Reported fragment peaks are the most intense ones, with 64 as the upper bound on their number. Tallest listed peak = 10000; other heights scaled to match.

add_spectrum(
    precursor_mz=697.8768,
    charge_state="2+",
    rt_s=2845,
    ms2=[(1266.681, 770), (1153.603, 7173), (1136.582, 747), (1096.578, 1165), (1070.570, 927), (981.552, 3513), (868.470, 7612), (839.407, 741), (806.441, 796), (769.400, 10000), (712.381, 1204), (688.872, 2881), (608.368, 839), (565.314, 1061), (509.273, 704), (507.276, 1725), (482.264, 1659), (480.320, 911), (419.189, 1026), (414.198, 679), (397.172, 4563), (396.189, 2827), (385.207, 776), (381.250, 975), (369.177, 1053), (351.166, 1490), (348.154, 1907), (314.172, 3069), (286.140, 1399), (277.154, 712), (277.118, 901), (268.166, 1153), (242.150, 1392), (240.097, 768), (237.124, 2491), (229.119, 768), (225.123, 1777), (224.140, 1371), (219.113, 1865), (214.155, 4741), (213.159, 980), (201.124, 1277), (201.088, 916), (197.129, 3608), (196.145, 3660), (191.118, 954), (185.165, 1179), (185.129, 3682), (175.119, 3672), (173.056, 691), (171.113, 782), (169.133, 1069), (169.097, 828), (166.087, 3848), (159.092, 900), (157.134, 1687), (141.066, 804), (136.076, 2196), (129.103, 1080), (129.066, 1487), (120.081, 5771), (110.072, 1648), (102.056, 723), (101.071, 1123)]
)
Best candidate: QLGDIVGFNYLR
ID confidence: 0.99
Modifications: none
Precursor error: +2.6 ppm
Intensity explained: 60%
Cleavages seen: 9 of 11
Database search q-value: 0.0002
Neutral mass: 1393.739 Da
Order not shown by the fragments: N9-L11
Fragment matches:
175.119,y_1
565.314,y_4
712.381,y_5
769.400,y_6
385.207,y_6(2+)
868.470,y_7
981.552,y_8
1096.578,y_9
1153.603,y_10
1266.681,y_11
242.150,b_2
414.198,b_4
1136.582,y_10-NH3
224.140,b_2-H2O
225.123,b_2-NH3
396.189,b_4-H2O
397.172,b_4-NH3
509.273,b_5-H2O
101.071,a_1
214.155,a_2
688.872,parent-H2O(2+)
171.113,LG internal
173.056,GD internal
185.165,IV-CO internal
201.124,DI-CO internal
213.159,IV internal
229.119,DI internal
277.154,YL internal
286.140,LGD internal
120.081,imm. F
136.076,imm. Y

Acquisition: For digestion, trypsin was used. Instrument = Q Exactive.